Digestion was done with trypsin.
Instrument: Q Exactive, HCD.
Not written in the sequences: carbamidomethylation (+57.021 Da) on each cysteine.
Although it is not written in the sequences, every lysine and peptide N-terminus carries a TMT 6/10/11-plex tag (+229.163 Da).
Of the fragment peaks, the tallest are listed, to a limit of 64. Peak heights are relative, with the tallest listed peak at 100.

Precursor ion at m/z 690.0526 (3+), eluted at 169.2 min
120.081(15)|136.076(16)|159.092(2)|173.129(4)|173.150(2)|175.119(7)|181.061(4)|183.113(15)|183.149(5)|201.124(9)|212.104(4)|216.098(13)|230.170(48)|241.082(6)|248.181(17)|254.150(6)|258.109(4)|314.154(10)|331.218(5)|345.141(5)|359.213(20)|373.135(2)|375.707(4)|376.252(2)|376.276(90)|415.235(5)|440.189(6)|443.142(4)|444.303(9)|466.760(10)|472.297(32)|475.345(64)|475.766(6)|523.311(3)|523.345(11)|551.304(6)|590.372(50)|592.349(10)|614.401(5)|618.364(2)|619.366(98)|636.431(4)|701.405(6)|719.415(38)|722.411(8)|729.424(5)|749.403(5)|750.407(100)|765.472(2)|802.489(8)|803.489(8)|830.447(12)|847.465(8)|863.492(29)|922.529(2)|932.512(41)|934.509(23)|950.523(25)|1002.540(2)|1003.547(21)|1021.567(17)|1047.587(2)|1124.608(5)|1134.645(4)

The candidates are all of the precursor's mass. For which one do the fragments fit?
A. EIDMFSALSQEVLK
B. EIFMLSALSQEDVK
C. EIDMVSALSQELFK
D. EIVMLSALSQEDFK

Answer: B
Matched b and y ions stand at 3 for A, 14 for B, 6 for C and 5 for D.

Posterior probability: 0.99
Ions assigned:
mz,ion
120.081,imm. F
173.129,internal-LS-CO
183.113,internal-LS-H2O
201.124,internal-LS
216.098,internal-SQ
230.170,tag ion
258.109,internal-QE
331.218,a1
345.141,internal-SQE
359.213,b1
373.135,internal-QED
376.276,y1
415.235,y5-H2O++
444.303,a2
472.297,b2
475.345,y2
551.304,y8-NH3++
590.372,y3
619.366,b3
701.405,y4-H2O
719.415,y4
722.411,a4
750.407,b4
830.447,y5-NH3
863.492,b5
922.529,a6
932.512,b6-H2O
934.509,y6
950.523,b6
1003.547,b7-H2O
1021.567,b7
1047.587,y7
1134.645,b8